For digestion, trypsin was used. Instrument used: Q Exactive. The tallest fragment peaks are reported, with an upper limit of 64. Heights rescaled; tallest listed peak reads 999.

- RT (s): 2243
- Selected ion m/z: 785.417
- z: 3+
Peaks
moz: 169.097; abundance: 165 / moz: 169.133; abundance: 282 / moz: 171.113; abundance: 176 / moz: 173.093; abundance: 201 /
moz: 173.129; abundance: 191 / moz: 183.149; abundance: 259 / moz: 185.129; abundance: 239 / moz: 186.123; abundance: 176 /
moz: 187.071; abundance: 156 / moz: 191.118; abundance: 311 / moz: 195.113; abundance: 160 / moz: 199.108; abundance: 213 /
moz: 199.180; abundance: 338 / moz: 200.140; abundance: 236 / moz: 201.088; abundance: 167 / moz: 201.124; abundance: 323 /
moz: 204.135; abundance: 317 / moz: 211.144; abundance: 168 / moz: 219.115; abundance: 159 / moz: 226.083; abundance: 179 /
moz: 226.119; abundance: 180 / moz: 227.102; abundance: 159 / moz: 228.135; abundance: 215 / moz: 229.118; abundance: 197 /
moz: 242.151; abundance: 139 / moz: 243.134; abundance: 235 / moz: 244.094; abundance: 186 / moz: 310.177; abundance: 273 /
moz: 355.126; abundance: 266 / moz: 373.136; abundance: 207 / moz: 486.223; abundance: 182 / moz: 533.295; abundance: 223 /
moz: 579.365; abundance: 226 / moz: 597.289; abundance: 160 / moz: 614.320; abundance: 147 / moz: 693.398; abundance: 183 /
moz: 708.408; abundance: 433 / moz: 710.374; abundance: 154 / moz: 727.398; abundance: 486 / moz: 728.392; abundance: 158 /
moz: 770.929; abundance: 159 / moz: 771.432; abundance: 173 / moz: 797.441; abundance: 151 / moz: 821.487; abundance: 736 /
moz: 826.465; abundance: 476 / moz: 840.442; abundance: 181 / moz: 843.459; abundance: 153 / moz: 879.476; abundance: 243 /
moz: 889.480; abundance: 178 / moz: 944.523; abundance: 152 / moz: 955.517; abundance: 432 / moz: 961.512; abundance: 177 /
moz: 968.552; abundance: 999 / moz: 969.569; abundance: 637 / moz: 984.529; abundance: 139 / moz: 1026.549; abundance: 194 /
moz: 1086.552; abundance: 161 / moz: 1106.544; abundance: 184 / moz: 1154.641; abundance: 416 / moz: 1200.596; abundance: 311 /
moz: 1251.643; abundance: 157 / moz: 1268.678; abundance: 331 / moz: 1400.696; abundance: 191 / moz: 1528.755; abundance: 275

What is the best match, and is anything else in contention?
1. KLEENLVEMNWFLERLYK - 99%

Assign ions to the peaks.
y_2 = 310.177, int(EEN-H2O) = 355.126, int(EEN) = 373.136, int(LEEN) = 486.223, y_4 = 579.365, b_5-NH3 = 597.289, b_5 = 614.320, y_5 = 708.408, b_6-NH3 = 710.374, b_6 = 727.398, y_6 = 821.487, b_7 = 826.465, b_8 = 955.517, y_7 = 968.552, b_9 = 1086.552, y_8 = 1154.641, b_10 = 1200.596, y_9-NH3 = 1251.643, y_9 = 1268.678, y_11 = 1528.755